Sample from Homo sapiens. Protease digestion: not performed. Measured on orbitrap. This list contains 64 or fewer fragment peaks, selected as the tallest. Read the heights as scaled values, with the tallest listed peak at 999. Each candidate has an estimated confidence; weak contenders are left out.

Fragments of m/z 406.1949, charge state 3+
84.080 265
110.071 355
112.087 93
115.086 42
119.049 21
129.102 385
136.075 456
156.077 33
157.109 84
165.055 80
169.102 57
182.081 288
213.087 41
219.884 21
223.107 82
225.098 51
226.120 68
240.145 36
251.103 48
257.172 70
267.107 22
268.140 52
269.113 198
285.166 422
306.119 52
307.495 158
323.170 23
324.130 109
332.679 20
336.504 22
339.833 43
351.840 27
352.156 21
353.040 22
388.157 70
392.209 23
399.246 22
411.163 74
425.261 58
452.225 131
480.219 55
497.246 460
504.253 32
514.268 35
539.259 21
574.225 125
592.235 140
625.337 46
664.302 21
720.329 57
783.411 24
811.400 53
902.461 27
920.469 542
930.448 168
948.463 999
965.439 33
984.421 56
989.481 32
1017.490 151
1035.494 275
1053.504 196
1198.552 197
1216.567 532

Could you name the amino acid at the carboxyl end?
Residue: tyrosine (Y).

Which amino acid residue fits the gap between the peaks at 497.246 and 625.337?
Subtraction gives 128.091, which matches the residue mass of lysine (K) (128.095).

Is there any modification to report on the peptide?
Modifications to report: none.

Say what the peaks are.
y1	182.08
y2	269.11
y5	592.24
y6	720.33
b2	285.17
b4	497.25
b5	625.34
b7	811.40
b8	948.46
b9	1035.49
y2-18	251.10
y3-18	388.16
y5-18	574.23
y6-17^2+	352.16
b2-17	268.14
b4-17	480.22
b6-18^2+	332.68
b8-18	930.45
b9-18	1017.49
a2	257.17
a7	783.41
a8	920.47
precursor	1216.57
internal PD	213.09
internal HS	225.10
internal QP	226.12
internal EH	267.11
internal GEH-18	306.12
internal GEH	324.13
internal GEHS	411.16
internal KGEH	452.23
internal PDKGEH	664.30
imm K-17	84.08
imm H	110.07
imm R-17	112.09
imm Y	136.08

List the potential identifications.
RQPDKGEHSY
Confidence in the match: 99%

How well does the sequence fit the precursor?
Theory gives m/z 406.1950; the error is then -0.3 ppm.

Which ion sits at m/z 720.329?
What appears at m/z 720.329 is y6, namely the last 6 residues (KGEHSY), charge 1+.

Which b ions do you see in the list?
b2, b4, b5, b7, b8 and b9.